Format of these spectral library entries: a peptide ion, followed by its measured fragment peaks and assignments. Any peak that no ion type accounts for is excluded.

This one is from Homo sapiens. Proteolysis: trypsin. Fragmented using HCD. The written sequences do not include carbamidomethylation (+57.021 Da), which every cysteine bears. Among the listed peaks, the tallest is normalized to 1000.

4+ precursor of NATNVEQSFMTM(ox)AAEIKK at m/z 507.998
(120.081,872) F immonium
(129.102,658) y1-H2O
(130.086,207) y1-NH3
(147.113,465) y1
(158.092,430) a2
(186.087,605) b2
(207.112,661) SF-CO internal
(216.098,440) TN internal
(235.107,370) SF internal
(269.125,377) b3-H2O
(275.207,410) y2
(383.165,366) b4-H2O
(388.290,245) y3
(401.177,609) b4
(454.248,549) y8++
(483.220,319) b5-NH3
(500.245,1000) b5
(517.336,352) y4
(519.770,586) y9++
(588.370,367) y5
(593.304,383) y10++
(604.818,221) y11-CH4SO++
(636.819,465) y11++
(659.407,629) y6
(691.842,402) y12-H2O++
(692.338,572) y12-NH3++
(806.443,453) y7
(843.491,512) y8-CH4SO
(907.489,701) y8
(1038.539,263) y9
Chance of being right: 99%

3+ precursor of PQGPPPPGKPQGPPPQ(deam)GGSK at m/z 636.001
(127.087,550) GP-CO internal
(129.102,405) y1-H2O
(147.113,130) y1
(155.082,615) GP internal
(195.113,183) PP internal
(198.124,339) a2
(226.119,1000) b2
(252.134,214) GPP internal
(266.114,198) b3-NH3
(283.140,475) b3
(283.177,211) PGK internal
(348.188,152) y4
(349.188,199) GPPP internal
(380.193,141) b4
(380.230,377) PPGK internal
(477.248,153) b5
(477.284,268) PPPGK internal
(525.765,261) y11++
(541.954,272) y17+++
(671.337,193) y7
(763.902,958) y16++
(768.389,282) y8
(812.428,378) y17++
(825.410,403) y9
(840.939,573) y18++
(856.468,177) b9
(1050.522,561) y11
(1526.798,242) y16
Chance of being right: 99%

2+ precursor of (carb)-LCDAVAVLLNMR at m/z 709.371
(129.102,223) a1
(133.043,131) C(cam) immonium
(157.097,97) b1
(175.119,204) y1
(227.175,70) LL internal
(276.064,337) CD internal
(289.132,91) a2
(317.127,105) b2
(341.218,63) LLN internal
(347.102,304) CDA internal
(420.201,122) y3
(432.154,445) b3
(503.192,395) b4
(533.284,144) y4
(602.257,141) b5
(646.371,321) y5
(745.437,295) y6
(772.364,90) b7
(816.475,1000) y7
(915.543,394) y8
(986.577,197) y9
(1101.607,271) y10
(1261.628,93) y11
Chance of being right: 99%